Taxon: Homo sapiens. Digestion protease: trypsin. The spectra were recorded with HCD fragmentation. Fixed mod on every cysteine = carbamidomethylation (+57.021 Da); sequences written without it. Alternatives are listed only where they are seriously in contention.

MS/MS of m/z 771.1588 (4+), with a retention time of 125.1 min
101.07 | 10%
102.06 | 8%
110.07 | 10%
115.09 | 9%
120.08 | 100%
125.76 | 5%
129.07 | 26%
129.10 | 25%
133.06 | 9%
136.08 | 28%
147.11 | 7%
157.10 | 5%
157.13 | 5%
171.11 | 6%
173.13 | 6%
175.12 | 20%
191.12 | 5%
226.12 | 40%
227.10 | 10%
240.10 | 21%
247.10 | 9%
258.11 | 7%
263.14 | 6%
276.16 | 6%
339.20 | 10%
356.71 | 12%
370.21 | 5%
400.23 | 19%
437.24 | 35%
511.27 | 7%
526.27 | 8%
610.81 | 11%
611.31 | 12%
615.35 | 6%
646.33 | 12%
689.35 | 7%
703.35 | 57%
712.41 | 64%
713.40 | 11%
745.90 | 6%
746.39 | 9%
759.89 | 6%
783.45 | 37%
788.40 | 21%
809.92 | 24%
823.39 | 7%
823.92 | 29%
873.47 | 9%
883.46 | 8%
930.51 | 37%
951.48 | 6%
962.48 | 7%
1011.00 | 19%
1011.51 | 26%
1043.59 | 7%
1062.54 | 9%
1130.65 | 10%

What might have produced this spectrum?
RPRPPGPDSPYANLGAFSASLFAPSKPQR
Assignment confidence: very strong

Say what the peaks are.
imm Q at 101.07, imm F at 120.08, internal-GA at 129.07, imm Y at 136.08, internal-LG at 171.11, y1 at 175.12, internal-PQ at 226.12, y6++ at 356.71, y3 at 400.23, b8++ at 437.24, b11++ at 610.81, b11++ M+1 at 611.31, y5 at 615.35, b12++ at 646.33, b13++ at 703.35, y6 at 712.41, b14++ at 759.89, y7 at 783.45, b15++ at 788.40, b16++ at 823.92, b8 at 873.47, y8 at 930.51, b20-H2O++ at 1011.00, b20-H2O++ M+1 at 1011.51, y9 at 1043.59

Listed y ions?
y1, y3, y5, y6, y7, y8 and y9.